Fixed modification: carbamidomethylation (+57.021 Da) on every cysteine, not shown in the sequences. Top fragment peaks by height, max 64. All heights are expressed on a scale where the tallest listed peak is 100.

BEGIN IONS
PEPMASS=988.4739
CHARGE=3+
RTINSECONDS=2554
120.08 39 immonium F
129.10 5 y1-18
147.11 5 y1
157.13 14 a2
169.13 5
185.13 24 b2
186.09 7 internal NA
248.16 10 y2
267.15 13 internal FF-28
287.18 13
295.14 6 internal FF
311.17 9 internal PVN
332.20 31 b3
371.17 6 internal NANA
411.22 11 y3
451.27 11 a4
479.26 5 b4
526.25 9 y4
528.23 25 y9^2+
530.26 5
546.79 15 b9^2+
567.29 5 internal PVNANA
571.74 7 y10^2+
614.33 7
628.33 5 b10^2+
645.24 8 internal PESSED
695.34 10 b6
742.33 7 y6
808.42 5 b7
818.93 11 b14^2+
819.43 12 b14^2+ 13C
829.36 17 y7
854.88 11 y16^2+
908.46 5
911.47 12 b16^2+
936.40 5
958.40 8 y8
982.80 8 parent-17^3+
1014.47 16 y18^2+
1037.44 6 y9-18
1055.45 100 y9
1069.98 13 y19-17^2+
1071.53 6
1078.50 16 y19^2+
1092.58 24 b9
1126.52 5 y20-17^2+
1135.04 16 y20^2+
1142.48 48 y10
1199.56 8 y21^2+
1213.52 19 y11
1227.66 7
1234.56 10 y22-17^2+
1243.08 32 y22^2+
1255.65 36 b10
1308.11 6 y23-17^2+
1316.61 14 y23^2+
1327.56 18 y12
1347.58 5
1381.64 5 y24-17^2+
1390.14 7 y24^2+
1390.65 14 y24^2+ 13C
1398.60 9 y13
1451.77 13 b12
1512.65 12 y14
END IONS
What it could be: {"LAFFSEIQRYPVNANASPESSEDYTK": "99%"}
Calculated mass: 2962.3985 Da | Matched intensity: 93% | Cleavages seen: 22 of 25 | Neutral mass: 2962.400 Da

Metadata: Conditions of this sample: run type: standard. Precursor fragmentation: HCD. The peptides are synthetic standards.